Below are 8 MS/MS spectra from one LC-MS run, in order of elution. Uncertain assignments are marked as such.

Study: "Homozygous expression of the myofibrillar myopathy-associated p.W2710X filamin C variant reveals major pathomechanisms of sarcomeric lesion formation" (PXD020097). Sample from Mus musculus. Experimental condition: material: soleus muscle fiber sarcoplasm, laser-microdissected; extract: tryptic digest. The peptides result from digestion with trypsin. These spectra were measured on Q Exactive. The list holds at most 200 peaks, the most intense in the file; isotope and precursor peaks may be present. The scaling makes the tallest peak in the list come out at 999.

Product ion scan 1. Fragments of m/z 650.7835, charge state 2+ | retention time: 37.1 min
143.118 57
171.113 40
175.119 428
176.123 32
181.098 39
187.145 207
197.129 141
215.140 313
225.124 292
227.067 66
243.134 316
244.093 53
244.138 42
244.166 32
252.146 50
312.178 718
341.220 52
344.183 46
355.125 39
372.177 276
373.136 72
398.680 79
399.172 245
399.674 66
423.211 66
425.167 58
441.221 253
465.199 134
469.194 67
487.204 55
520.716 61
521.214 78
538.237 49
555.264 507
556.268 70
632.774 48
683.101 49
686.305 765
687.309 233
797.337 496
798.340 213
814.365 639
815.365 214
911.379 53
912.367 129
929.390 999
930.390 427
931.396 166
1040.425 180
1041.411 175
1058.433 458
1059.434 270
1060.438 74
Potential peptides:
* (+27.99)-TLEDQMNEHR (85%)
* something unlisted (15%)
Matched intensity: 92%; Cleavages seen: 8 of 9; Species: Mus musculus
Ion assignments: y1 at 175.119, y1 iso1 at 176.123, a2 at 215.140, b2-H2O at 225.124, b2 at 243.134, internal DQ at 244.093, b2 iso1 at 244.138, y2 at 312.178, a3 at 344.183, internal EDQ-H2O at 355.125, b3 at 372.177, internal EDQ at 373.136, y6-H2O 2+ at 398.680, y6-NH3 2+ at 399.172, y6-NH3 2+ iso1 at 399.674, y3-H2O at 423.211, y3 at 441.221, y7 2+ at 465.199, b4-H2O at 469.194, b4 at 487.204, y8-H2O 2+ at 520.716, y8-H2O 2+ iso1 at 521.214, y4-NH3 at 538.237, y4 at 555.264, y4 iso1 at 556.268, y5 at 686.305, y5 iso1 at 687.309, y6-NH3 at 797.337, y6-NH3 iso1 at 798.340, y6 at 814.365, y6 iso1 at 815.365, y7-H2O at 911.379, y7-NH3 at 912.367, y7 at 929.390, y7 iso1 at 930.390, y7 iso2 at 931.396, y8-H2O at 1040.425, y8-NH3 at 1041.411, y8 at 1058.433, y8 iso1 at 1059.434, y8 iso2 at 1060.438

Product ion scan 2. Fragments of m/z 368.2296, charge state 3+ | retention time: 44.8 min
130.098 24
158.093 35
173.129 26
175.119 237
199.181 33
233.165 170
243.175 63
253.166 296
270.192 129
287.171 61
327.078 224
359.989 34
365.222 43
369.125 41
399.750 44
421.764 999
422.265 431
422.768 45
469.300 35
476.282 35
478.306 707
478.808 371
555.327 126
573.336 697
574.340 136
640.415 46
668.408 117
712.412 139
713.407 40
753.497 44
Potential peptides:
* FLLRPTSIR (99%)
Matched intensity: 81%; Cleavages seen: 6 of 8; Species: Mus musculus
Ion assignments: y1-NH3 at 158.093, y1 at 175.119, a2 at 233.165, y2-H2O at 270.192, y5 2+ at 287.171, y6 2+ at 365.222, y7 2+ at 421.764, y7 2+ iso1 at 422.265, y7 2+ iso2 at 422.768, y8-H2O 2+ at 469.300, y4 at 476.282, y8 2+ at 478.306, y8 2+ iso1 at 478.808, y5-H2O at 555.327, y5 at 573.336, y5 iso1 at 574.340, y6-NH3 at 712.412

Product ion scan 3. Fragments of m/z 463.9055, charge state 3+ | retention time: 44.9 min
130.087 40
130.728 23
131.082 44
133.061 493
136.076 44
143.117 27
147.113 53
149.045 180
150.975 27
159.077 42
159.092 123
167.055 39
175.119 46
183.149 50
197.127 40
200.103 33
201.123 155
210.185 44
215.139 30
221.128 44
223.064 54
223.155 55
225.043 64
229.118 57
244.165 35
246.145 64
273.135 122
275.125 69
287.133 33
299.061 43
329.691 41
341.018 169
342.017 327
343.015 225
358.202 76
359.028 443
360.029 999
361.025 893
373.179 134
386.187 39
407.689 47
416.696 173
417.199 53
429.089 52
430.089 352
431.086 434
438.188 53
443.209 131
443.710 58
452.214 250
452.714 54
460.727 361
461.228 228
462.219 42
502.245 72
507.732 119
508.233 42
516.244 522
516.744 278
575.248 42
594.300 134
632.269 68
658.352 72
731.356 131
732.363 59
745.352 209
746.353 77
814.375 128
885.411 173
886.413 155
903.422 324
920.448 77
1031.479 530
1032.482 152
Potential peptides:
* NWHHGLSAQILN (99%)
Matched intensity: 42%; Cleavages seen: 9 of 11; Species: Mus musculus
Ion assignments: y1 at 133.061, imm W at 159.092, y2-NH3 at 229.118, y2 at 246.145, a2 at 273.135, internal SAQ at 287.133, b6 2+ at 373.179, b7-H2O 2+ at 407.689, b7 2+ at 416.696, b7 2+ iso1 at 417.199, b3 at 438.188, b8-H2O 2+ at 443.209, b8-H2O 2+ iso1 at 443.710, b8 2+ at 452.214, b8 2+ iso1 at 452.714, b9-NH3 2+ at 507.732, b9-NH3 2+ iso1 at 508.233, b9 2+ at 516.244, b9 2+ iso1 at 516.744, b4 at 575.248, b5 at 632.269, b6 at 745.352, b6 iso1 at 746.353, b7-H2O at 814.375, b8-H2O at 885.411, b8-H2O iso1 at 886.413, b8 at 903.422, b9 at 1031.479, b9 iso1 at 1032.482

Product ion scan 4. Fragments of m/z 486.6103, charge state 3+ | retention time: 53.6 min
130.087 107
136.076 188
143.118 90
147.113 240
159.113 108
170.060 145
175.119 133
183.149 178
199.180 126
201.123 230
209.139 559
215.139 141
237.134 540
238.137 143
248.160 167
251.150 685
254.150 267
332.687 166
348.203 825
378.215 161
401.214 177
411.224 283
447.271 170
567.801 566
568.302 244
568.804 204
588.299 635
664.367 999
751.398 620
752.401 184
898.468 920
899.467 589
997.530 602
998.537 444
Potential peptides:
* IPLHVFSPK(+27.99)YTK (85%)
* something unlisted (15%)
Matched intensity: 84%; Cleavages seen: 8 of 11
Ion assignments: y1-NH3 at 130.087, imm Y at 136.076, y1 at 147.113, a2 at 183.149, internal HV-CO at 209.139, internal HV at 237.134, internal HV iso1 at 238.137, y2 at 248.160, internal LH at 251.150, internal PK(+27.99) at 254.150, y5 2+ at 332.687, internal PLH at 348.203, y3 at 411.224, internal PLHV at 447.271, y9 2+ at 567.801, y9 2+ iso1 at 568.302, y9 2+ iso2 at 568.804, y5 at 664.367, y6 at 751.398, y6 iso1 at 752.401, y7 at 898.468, y7 iso1 at 899.467, y8 at 997.530, y8 iso1 at 998.537

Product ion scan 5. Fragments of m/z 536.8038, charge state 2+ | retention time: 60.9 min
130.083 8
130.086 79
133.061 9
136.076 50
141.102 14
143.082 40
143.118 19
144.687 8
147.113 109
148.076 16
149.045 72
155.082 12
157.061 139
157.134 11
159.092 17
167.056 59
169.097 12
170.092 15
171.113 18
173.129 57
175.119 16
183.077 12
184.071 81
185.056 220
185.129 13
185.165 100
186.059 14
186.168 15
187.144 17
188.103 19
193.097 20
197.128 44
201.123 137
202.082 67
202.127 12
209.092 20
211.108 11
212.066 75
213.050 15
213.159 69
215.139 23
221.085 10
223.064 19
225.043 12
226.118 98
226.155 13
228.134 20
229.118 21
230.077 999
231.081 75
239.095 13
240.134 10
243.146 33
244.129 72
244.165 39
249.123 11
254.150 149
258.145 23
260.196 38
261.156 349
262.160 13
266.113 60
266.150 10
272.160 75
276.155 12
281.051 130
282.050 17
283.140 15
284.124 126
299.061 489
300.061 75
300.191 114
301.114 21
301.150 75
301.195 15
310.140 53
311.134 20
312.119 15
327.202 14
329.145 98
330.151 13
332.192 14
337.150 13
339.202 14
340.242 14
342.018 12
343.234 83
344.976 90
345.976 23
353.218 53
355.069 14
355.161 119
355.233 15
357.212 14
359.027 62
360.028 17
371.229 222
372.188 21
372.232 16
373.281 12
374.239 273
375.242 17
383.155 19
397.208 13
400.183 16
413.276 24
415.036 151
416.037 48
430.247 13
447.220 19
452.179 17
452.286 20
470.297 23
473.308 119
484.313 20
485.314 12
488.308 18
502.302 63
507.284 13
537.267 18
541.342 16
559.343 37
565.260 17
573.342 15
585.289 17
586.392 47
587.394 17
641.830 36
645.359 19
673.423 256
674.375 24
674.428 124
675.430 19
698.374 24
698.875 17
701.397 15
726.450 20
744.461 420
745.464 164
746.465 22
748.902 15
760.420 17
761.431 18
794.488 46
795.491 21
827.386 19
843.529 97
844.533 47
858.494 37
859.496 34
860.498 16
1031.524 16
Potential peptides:
* NN(+0.98)VASLVINK (65%)
* N(+0.98)NVASLVINK (35%)
Species: Mus musculus
Ion assignments (top candidate): y1-NH3 at 130.086, internal VA-CO at 143.118, y1 at 147.113, internal VA at 171.113, internal SL-CO at 173.129, internal LV-CO at 185.165, internal LV-CO iso1 at 186.168, internal SL at 201.123, a2 at 202.082, internal SL iso1 at 202.127, b2-H2O at 212.066, b2-NH3 at 213.050, internal LV at 213.159, internal IN at 228.134, b2 at 230.077, b2 iso1 at 231.081, internal VAS-H2O at 240.134, y2-H2O at 243.146, y2-NH3 at 244.129, internal ASL-H2O at 254.150, internal VAS at 258.145, y2 at 261.156, y2 iso1 at 262.160, internal ASL at 272.160, internal SLV at 300.191, a3 at 301.150, internal SLV iso1 at 301.195, b3-H2O at 311.134, b3-NH3 at 312.119, internal VIN at 327.202, b3 at 329.145, b3 iso1 at 330.151, y3-NH3 at 357.212, internal VASL at 371.229, a4 at 372.188, internal VASL iso1 at 372.232, y3 at 374.239, y3 iso1 at 375.242, b4-NH3 at 383.155, b4 at 400.183, internal SLVI at 413.276, y4 at 473.308, y5 at 586.392, y5 iso1 at 587.394, y6 at 673.423, y6 iso1 at 674.428, y6 iso2 at 675.430, y7-H2O at 726.450, y7 at 744.461, y7 iso1 at 745.464, y7 iso2 at 746.465, y8 at 843.529, y8 iso1 at 844.533

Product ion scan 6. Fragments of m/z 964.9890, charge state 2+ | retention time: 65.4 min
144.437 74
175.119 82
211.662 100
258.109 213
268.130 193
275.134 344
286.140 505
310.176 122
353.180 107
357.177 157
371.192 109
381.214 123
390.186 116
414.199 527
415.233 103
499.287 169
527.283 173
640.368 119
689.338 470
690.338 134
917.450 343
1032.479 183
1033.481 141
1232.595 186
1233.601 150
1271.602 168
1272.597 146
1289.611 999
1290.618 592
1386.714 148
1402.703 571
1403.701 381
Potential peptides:
* GAEK(+27.99)LLGSLDIDHNQYK (90%)
Matched intensity: 84%; Cleavages seen: 9 of 16
Ion assignments: b3 at 258.109, internal EK(+27.99)-H2O at 268.130, internal EK(+27.99) at 286.140, y2 at 310.176, internal AEK(+27.99) at 357.177, b4 at 414.199, a5 at 499.287, b5 at 527.283, b6 at 640.368, y5 at 689.338, y5 iso1 at 690.338, y7 at 917.450, y8 at 1032.479, y8 iso1 at 1033.481, y10 at 1232.595, y10 iso1 at 1233.601, y11-H2O at 1271.602, y11-H2O iso1 at 1272.597, y11 at 1289.611, y11 iso1 at 1290.618, y12 at 1402.703, y12 iso1 at 1403.701

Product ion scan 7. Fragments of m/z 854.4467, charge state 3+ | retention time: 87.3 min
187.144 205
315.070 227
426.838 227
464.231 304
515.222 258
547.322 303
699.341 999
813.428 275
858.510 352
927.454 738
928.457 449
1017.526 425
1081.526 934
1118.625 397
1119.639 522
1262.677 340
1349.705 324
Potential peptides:
* (+57.02)-RGDEIALDATISGSPYPTITWIK (30%)
* something unlisted (70%)
Ion assignments: b8 2+ at 464.231, b4 at 515.222, y4 at 547.322, b6 at 699.341, y7 at 858.510, b8 at 927.454, b8 iso1 at 928.457, b10-H2O at 1081.526, y9 at 1118.625, y11 at 1262.677, y12 at 1349.705

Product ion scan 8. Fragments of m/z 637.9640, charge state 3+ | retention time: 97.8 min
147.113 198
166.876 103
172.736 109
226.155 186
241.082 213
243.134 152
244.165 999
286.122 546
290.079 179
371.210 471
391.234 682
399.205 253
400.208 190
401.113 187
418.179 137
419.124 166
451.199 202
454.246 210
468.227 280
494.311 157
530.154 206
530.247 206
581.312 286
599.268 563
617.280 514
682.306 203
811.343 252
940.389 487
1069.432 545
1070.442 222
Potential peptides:
* PMGIMSILEEEC(+57.02)MFPK (99%)
Matched intensity: 77%; Cleavages seen: 11 of 15
Ion assignments: y1 at 147.113, y2-H2O at 226.155, internal LE at 243.134, y2 at 244.165, b3 at 286.122, internal EC(+57.02) at 290.079, a4 at 371.210, y3 at 391.234, b4 at 399.205, internal EEC(+57.02)-H2O at 401.113, internal EEC(+57.02) at 419.124, b5 at 530.247, b6-H2O at 599.268, b6 at 617.280, y5 at 682.306, y6 at 811.343, y7 at 940.389, y8 at 1069.432, y8 iso1 at 1070.442